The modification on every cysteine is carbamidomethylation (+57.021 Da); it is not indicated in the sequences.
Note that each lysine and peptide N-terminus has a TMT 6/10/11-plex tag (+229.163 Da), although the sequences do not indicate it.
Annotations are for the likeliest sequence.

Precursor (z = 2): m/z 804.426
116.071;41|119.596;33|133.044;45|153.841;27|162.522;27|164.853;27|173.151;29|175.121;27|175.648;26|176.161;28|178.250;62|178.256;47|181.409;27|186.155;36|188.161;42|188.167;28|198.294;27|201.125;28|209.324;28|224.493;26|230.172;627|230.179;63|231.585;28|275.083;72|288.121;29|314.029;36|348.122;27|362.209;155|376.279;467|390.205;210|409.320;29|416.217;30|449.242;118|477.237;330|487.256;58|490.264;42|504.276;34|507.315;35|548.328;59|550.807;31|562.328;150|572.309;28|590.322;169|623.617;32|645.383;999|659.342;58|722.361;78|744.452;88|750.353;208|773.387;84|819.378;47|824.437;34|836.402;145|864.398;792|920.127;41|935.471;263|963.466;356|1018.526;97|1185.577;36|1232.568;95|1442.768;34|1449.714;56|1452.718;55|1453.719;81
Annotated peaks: 376.279 (y1) | 548.328 (y3) | 645.383 (y4) | 744.452 (y5) | 1018.526 (y7) | 390.205 (b1) | 477.237 (b2) | 590.322 (b3) | 750.353 (b4) | 864.398 (b5) | 963.466 (b6) | 1232.568 (b9) | 572.309 (b3-H2O) | 362.209 (a1) | 449.242 (a2) | 562.328 (a3) | 722.361 (a4) | 836.402 (a5) | 935.471 (a6) | 201.125 (int(SI)) | 275.083 (int(CN)) | 133.044 (imm C(cam)) | 230.172 (whole tag)
Hits:
#1 CSICNVPGDK (0.99)
Modified residues: only the fixed ones
Calculated mass: 1606.8213 Da
Share of listed intensity explained: 78%
Bond coverage: 8 of 9
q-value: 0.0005
From protein: Rubrerythrin (Dhaf_2295, B8FT92)
Location: 151-160
Organism: Desulfitobacterium hafniense
Neutral mass: 1606.837 Da

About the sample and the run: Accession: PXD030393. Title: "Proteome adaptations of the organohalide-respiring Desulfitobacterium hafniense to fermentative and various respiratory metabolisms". The sample analysed here came from Desulfitobacterium hafniense DCB-2. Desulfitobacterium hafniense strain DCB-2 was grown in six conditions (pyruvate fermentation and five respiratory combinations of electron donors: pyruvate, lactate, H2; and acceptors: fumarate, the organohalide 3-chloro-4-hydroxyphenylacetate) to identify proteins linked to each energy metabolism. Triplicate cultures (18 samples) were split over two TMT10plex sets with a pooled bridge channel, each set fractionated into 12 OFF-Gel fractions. Sample conditions: strain: DCB-2; material: cells; extract: OFF-Gel peptide fraction; fraction: 05. The proteins were cleaved with trypsin. Which instrument and fragmentation? Orbitrap Fusion Lumos and HCD.